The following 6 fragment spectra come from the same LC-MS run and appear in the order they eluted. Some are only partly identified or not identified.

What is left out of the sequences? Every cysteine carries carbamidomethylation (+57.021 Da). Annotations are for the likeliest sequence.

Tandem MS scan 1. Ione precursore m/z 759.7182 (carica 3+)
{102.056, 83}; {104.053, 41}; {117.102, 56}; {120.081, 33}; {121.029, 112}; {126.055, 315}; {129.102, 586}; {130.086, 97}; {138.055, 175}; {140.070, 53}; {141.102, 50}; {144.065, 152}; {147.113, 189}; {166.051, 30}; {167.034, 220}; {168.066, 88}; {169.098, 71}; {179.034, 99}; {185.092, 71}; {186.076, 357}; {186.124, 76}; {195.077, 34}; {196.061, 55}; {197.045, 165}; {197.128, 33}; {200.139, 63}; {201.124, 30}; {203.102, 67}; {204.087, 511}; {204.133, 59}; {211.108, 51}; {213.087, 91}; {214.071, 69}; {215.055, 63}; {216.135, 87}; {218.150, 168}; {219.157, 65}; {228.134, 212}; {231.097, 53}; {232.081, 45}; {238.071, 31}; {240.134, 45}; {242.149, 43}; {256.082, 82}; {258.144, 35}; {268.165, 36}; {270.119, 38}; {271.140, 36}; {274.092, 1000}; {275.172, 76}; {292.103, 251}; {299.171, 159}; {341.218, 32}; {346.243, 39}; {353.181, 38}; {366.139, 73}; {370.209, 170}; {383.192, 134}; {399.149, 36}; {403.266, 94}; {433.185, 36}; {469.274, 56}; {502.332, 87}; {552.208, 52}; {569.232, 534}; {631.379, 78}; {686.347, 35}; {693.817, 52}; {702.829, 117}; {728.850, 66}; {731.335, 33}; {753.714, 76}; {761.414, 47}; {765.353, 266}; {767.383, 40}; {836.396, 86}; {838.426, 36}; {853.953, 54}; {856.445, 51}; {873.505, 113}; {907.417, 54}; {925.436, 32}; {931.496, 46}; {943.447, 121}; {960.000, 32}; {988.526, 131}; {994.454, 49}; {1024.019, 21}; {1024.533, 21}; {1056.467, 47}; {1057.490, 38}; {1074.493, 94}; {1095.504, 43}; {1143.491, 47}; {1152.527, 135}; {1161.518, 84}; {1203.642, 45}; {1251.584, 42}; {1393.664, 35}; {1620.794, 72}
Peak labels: nothing assigned
Proposed sequence: unidentified

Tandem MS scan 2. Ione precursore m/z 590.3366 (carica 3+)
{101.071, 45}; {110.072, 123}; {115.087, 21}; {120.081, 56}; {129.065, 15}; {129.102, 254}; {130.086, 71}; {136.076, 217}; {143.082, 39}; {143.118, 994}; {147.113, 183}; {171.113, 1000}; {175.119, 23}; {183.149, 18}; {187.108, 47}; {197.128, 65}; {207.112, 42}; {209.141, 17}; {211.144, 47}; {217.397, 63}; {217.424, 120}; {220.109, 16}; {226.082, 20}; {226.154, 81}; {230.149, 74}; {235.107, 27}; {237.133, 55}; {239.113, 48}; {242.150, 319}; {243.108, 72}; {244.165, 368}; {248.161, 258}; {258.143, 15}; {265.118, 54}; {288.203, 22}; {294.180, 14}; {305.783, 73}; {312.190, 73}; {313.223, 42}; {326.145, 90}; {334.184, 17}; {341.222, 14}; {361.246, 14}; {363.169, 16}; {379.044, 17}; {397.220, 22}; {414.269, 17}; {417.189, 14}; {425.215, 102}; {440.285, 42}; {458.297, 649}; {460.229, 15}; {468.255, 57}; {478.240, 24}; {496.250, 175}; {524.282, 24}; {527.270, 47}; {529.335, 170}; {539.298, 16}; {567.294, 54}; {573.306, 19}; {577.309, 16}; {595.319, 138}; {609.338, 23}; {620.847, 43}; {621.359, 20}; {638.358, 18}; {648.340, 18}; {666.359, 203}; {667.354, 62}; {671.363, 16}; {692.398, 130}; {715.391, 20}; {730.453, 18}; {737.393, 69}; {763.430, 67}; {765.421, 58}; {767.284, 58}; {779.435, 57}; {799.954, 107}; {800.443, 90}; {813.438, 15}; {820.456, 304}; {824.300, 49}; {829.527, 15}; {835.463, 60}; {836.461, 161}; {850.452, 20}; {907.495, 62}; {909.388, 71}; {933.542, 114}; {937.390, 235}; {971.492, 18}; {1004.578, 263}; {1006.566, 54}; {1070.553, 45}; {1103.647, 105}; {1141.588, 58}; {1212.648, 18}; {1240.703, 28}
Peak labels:
- y1, 147.113
- y2, 248.161
- y3, 361.246
- y4, 458.297
- y5, 529.335
- y6, 692.398
- y7, 763.430
- y8, 820.456
- y9, 933.542
- y10, 1004.578
- y11, 1103.647
- y12, 1240.703
- y16²⁺, 799.954
- y17²⁺, 835.463
- b2, 171.113
- b3, 242.150
- b4, 341.222
- b7, 666.359
- b8, 765.421
- b9, 836.461
- b11, 1006.566
- y1-H2O, 129.102
- y1-NH3, 130.086
- y2-H2O, 230.149
- y4-H2O, 440.285
- b7-H2O, 648.340
- a2, 143.118
- a4, 313.223
- a7, 638.358
- int GA-CO, 101.071
- int AA-CO, 115.087
- int GA, 129.065
- int AA, 143.082
- int PL-CO, 183.149
- int VS, 187.108
- int AY-CO, 207.112
- int HV-CO, 209.141
- int PL, 211.144
- int AY, 235.107
- int HV, 237.133
- int TH, 239.113
- int AVS, 258.143
- int PLT-H2O, 294.180
- int PLT, 312.190
- int STH, 326.145
- int GAYA, 363.169
- int VSTH, 425.215
- immonium H, 110.072
- immonium Y, 136.076
Proposed sequence: VAAVSTHVALGAYAPLTK
How sure: high, 99%
Mass error: -0.2 ppm
Backbone bonds with an ion: 16 of 17

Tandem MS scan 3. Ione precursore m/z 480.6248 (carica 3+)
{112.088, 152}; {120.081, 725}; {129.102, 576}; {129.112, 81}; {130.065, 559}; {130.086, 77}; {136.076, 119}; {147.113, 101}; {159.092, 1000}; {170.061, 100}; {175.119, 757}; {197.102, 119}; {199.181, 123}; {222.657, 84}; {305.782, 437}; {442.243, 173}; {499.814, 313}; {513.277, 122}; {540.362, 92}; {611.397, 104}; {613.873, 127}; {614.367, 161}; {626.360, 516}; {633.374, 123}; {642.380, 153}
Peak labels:
- y1, 175.119
- y3²⁺, 222.657
- y8²⁺, 499.814
- y10²⁺, 613.873
- b4, 442.243
- b5, 513.277
- b6, 626.360
- b11²⁺, 633.374
- y4-NH3, 540.362
- y5-NH3, 611.397
- b2-NH3, 197.102
- immonium R-NH3, 112.088
- immonium R, 129.112
- immonium W, 159.092
Proposed sequence: GRLDALWALLRR
How sure: high, 99%
Mass error: +0.3 ppm
Backbone bonds with an ion: 6 of 11

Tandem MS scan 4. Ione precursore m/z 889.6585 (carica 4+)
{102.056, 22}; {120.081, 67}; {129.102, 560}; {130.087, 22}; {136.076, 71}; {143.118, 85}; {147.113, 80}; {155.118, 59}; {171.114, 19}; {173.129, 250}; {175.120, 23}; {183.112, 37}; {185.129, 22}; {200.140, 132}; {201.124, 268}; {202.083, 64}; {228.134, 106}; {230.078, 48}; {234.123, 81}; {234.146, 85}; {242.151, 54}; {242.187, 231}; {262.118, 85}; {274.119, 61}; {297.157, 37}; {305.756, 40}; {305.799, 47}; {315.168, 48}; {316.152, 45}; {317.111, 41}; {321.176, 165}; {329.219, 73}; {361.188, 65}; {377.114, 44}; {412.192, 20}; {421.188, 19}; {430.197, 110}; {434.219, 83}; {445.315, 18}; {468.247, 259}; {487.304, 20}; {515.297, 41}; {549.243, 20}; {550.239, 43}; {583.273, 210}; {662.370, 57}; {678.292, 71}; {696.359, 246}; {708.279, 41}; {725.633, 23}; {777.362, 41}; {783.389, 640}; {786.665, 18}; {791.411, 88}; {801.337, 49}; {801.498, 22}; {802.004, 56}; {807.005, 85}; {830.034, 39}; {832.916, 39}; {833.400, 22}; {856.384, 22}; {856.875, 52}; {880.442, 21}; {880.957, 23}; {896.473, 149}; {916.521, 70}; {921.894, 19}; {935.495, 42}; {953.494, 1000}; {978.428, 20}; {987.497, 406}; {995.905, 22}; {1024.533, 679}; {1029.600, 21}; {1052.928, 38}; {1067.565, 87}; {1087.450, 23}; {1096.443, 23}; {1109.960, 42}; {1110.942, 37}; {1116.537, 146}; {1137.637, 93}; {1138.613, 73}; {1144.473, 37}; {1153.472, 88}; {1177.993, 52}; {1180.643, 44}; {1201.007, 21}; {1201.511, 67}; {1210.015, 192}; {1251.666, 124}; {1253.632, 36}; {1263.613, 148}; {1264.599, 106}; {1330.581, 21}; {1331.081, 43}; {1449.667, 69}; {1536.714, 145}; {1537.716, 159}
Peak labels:
- y1, 147.113
- y2, 234.146
- y3, 321.176
- y4, 468.247
- y5, 583.273
- y6, 696.359
- y7, 783.389
- y8, 896.473
- y9, 953.494
- y10, 1024.533
- y12, 1251.666
- b2, 201.124
- b3, 315.168
- b4, 430.197
- b6, 708.279
- b17²⁺, 995.905
- b18²⁺, 1052.928
- b19²⁺, 1096.443
- b21²⁺, 1210.015
- b21³⁺, 807.005
- b24²⁺, 1330.581
- y1-H2O, 129.102
- y1-NH3, 130.087
- y9-H2O, 935.495
- b2-H2O, 183.112
- b3-H2O, 297.157
- b19-H2O²⁺, 1087.450
- b20-NH3²⁺, 1144.473
- b21-H2O²⁺, 1201.007
- a2, 173.129
- int GL-CO, 143.118
- int GL, 171.114
- int IA, 185.129
- int LN-CO, 200.140
- int SN, 202.083
- int LN, 228.134
- int ND, 230.078
- int IAG, 242.151
- int SLD, 316.152
- int SND, 317.111
- immonium E, 102.056
- immonium F, 120.081
- immonium Y, 136.076
- b24²⁺ isotope, 1331.081
Proposed sequence: LSNDMM(ox)GSYAEM(ox)KFDHTNSLNIAGLSLDFSSK
How sure: low, 55%
Runners-up: LSNDM(ox)MGSYAEM(ox)KFDHTNSLNIAGLSLDFSSK [very low, 35%]; LSNDM(ox)M(ox)GSYAEMKFDHTNSLNIAGLSLDFSSK [very low, 10%]
Same sequence; the site is what is uncertain.
Probably mixed in: LKSWFEPLVEDMQR (2+, m/z 889.45): y1 175.120, b2 242.187, b3 329.219, y3 434.219, b4 515.297, y4 549.243, b5 662.370, y5 678.292, y6 777.362, b6 791.411, y8 987.497, y9 1116.537, y10 1263.613, y12 1536.714

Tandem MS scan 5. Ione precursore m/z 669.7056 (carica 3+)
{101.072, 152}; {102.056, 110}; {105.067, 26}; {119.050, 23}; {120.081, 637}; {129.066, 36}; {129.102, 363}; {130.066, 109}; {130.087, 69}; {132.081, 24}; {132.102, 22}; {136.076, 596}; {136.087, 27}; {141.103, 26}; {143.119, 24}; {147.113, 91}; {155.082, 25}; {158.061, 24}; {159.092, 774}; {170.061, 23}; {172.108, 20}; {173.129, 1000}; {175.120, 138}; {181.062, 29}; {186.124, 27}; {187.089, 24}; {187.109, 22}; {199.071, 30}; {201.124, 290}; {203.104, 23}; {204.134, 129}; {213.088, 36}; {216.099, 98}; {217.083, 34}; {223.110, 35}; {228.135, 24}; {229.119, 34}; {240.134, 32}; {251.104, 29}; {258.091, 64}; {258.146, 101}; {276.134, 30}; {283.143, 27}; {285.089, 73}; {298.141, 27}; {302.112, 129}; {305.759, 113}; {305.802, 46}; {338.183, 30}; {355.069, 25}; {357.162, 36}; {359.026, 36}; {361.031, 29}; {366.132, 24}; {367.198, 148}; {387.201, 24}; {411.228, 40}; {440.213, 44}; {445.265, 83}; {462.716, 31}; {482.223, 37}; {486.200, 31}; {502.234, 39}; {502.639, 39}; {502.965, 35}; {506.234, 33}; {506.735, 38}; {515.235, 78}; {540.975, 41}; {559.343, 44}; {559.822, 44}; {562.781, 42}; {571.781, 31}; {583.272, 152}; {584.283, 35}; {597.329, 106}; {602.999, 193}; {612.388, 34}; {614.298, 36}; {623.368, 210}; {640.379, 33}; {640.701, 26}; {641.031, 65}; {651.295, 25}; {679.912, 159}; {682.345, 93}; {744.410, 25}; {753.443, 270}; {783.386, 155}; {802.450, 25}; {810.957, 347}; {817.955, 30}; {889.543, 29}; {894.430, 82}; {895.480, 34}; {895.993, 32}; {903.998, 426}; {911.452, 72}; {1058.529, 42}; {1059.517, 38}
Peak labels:
- y1, 175.120
- y8²⁺, 445.265
- y11²⁺, 623.368
- y12²⁺, 679.912
- y13²⁺, 753.443
- y14²⁺, 810.957
- y14³⁺, 540.975
- y15²⁺, 903.998
- y15³⁺, 602.999
- y16³⁺, 640.701
- b2, 201.124
- b3, 387.201
- b4, 502.234
- y14-NH3²⁺, 802.450
- y15-NH3²⁺, 895.480
- a2, 173.129
- int TT, 203.104
- int LD, 229.119
- int SIG-H2O, 240.134
- int SIG, 258.146
- int WD, 302.112
- immonium F, 120.081
- immonium W, 159.092
Proposed sequence: SLWDFLKLDVTTSIGRR
How sure: fairly high, 90%
Mass error: +0.0 ppm
Backbone bonds with an ion: 8 of 16
Probably mixed in: QAKEPCVESLVSQYFQTVTDYGK (4+, m/z 670.08): y1 147.113, y2 204.134, y3 367.198, y4 482.223, y5 583.272, y6 682.345, y7 783.386, y8 911.452

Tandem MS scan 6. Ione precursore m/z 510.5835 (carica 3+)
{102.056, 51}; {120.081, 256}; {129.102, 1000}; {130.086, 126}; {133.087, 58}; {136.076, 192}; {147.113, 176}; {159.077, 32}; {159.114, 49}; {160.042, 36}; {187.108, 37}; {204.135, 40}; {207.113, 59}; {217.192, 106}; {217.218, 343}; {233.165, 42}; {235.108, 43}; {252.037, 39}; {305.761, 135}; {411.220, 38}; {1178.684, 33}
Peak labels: nothing assigned
Proposed sequence: no peptide assigned

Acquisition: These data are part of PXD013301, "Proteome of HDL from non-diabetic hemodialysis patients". Sample source (organism): Homo sapiens. The study characterises the protein composition of HDL particles isolated from plasma of non-diabetic hemodialysis patients and compares it with HDL from healthy potential kidney donors. Label-free quantification identifies HDL proteins that are more or less abundant in hemodialysis patients. Recorded for this sample: material: HDL from plasma; clinical group: hemodialysis, non-diabetic. The enzyme used for digestion was trypsin. Note that the instrument was Q Exactive.